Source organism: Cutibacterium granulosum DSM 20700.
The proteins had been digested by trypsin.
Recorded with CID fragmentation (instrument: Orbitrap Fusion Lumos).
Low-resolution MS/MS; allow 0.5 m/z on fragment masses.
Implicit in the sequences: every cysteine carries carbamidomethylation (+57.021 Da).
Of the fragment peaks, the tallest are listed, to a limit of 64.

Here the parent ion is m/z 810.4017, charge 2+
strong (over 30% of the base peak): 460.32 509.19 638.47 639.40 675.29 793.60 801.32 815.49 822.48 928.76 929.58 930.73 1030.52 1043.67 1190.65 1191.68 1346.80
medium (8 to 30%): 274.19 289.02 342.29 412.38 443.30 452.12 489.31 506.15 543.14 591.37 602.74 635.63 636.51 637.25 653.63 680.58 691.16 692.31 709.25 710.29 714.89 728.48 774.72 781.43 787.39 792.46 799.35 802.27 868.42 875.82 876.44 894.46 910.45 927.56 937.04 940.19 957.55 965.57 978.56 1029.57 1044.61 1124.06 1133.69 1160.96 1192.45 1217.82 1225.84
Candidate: TSAGLFDLSHMGEVR (0.90)
PTMs: none | Monoisotopic mass: 1618.7773 Da | Matched intensity: 32% | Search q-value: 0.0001 | From protein: Aminomethyltransferase (gcvT, U1FAV6) | Taxon: Cutibacterium granulosum | Neutral mass: 1618.789 Da | Residues whose order the peaks leave open: T1-L5, V14-R15
Fragment annotation: y2+ at 274.19, b5-H2O+ at 412.38, y4-NH3+ at 443.30, y4+ at 460.32, y5+ at 591.37, y6+ at 728.48, b8-H2O+ at 787.39, p-H2O++ at 801.32, y7+ at 815.49, y8+ at 928.76, b10+ at 1029.57, y9+ at 1043.67, y9+ 13C at 1044.61, y10+ at 1190.65, b12+ at 1217.82, b13+ at 1346.80